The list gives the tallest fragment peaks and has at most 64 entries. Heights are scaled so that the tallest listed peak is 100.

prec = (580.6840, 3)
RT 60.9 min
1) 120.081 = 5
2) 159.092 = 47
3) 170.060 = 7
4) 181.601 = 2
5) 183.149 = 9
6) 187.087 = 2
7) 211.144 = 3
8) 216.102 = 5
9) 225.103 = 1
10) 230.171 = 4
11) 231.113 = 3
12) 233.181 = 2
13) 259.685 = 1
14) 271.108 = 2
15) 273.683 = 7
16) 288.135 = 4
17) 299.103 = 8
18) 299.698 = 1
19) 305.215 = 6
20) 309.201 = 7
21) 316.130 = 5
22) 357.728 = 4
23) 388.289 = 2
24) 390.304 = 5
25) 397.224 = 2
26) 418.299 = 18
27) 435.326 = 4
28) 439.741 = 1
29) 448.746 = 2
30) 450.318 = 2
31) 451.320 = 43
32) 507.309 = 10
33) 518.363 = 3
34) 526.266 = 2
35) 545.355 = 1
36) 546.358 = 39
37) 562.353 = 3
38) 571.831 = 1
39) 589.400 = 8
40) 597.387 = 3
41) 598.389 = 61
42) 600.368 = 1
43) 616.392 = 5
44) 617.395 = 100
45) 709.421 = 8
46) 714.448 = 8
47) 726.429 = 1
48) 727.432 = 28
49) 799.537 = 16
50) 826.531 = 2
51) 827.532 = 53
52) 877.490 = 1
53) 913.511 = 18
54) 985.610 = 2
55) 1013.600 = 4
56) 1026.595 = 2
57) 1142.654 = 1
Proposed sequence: (+304.21)-LQAPIWEFK(+304.21)
P(correct): 0.99
Could also be: none found
Modified residues: a TMTpro tag on the N-terminus and a TMTpro tag on K9 | Calculated monoisotopic mass: 1739.0267 Da | Bonds covered: 8 of 8 | Species: Mus musculus
Assigned peaks: 120.081 imm(F), 159.092 imm(W), 183.149 internal PI-CO, 211.144 internal PI, 288.135 internal WE-CO, 299.698 y2(2+), 305.215 whole tag, 316.130 internal WE, 390.304 a1, 397.224 internal PIW, 418.299 b1, 448.746 y4-NH3(2+), 451.320 y1, 518.363 a2, 526.266 internal PIWE, 546.358 b2, 589.400 a3, 598.389 y2, 600.368 b3-NH3, 617.395 b3, 709.421 y3-H2O, 714.448 b4, 727.432 y3, 799.537 a5, 827.532 b5, 913.511 y4, 1026.595 y5, 1142.654 b7

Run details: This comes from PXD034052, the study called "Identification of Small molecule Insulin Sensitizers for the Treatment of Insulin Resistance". Sample: Mus musculus. Sample conditions: multiplex: pooled TMTpro-16plex channels of mixed experimental conditions. The proteins were cleaved with trypsin. Spectra were acquired by HCD fragmentation; the instrument was Orbitrap Eclipse.